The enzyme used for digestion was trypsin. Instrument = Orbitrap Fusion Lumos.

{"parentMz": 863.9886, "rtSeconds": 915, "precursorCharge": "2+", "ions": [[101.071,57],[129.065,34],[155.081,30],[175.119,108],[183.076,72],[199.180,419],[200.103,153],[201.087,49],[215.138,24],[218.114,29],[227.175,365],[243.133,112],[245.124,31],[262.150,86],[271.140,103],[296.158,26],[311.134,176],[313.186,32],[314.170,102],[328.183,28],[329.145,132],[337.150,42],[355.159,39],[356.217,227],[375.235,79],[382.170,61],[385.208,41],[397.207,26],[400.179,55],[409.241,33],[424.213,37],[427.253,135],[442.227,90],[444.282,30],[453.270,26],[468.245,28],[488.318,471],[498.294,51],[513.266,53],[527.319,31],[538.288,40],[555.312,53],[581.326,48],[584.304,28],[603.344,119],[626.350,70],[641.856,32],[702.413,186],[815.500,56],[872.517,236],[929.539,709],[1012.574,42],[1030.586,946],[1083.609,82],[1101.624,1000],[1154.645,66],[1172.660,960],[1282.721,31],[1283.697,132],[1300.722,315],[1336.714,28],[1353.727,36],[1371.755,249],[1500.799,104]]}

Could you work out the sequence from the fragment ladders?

The precursor has m/z 863.9886 and charge 2+, which gives a neutral mass of 1725.963 Da.

The y series goes from the C-terminus, and its starting value is water plus a proton (19.018):
y1 175.119: +156.101 = R
y2 262.150: +87.031 = S
y3 375.235: +113.085 = L/I
y4 488.318: +113.083 = L/I
y5 603.344: +115.026 = D
y6 702.413: +99.069 = V
y7 815.500: +113.087 = L/I
y8 872.517: +57.017 = G
y9 929.539: +57.022 = G
y10 1030.586: +101.047 = T
y11 1101.624: +71.038 = A
y12 1172.660: +71.036 = A
y13 1300.722: +128.062 = Q
y14 1371.755: +71.033 = A
y15 1500.799: +129.044 = E
Mass difference, last y ion to MH+: 226.17 = a mass that would fit L/I + L/I

Stepping through the b ions from the N-terminus, beginning from a proton (1.007):
b2 227.175: +226.168 = a mass that would fit L/I + L/I
b3 356.217: +129.042 = E
b4 427.253: +71.036 = A
b5 555.312: +128.059 = Q
b6 626.350: +71.038 = A

Sequence with mass gaps: (226.168 Da)EAQAATGGLVDLLSR. Mass does not tell L from I, so L stands for either.

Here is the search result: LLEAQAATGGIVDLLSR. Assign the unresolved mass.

226.168 = LL (calculated 226.168)
Peptide mass: 1725.962 Da (calculated).

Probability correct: 0.99
Ions assigned: immonium Q at 101.071 | y1 at 175.119 | internal-EA-H2O at 183.076 | a2 at 199.180 | internal-AQ at 200.103 | internal-EA at 201.087 | internal-LE-CO at 215.138 | b2 at 227.175 | internal-LE at 243.133 | y2-NH3 at 245.124 | y2 at 262.150 | internal-AQA at 271.140 | internal-LEA-H2O at 296.158 | internal-EAQ-H2O at 311.134 | internal-LEA at 314.170 | internal-EAQ at 329.145 | b3 at 356.217 | y3 at 375.235 | internal-GIVD at 385.208 | internal-EAQA at 400.179 | b4-H2O at 409.241 | b4 at 427.253 | internal-LEAQ at 442.227 | y4 at 488.318 | a5 at 527.319 | b5-NH3 at 538.288 | b5 at 555.312 | y5 at 603.344 | b6 at 626.350 | y13-H2O^2+ at 641.856 | y6 at 702.413 | y7 at 815.500 | y8 at 872.517 | y9 at 929.539 | y10-H2O at 1012.574 | y10 at 1030.586 | y11-H2O at 1083.609 | y11 at 1101.624 | y12-H2O at 1154.645 | y12 at 1172.660 | y13-NH3 at 1283.697 | y13 at 1300.722 | y14 at 1371.755 | y15 at 1500.799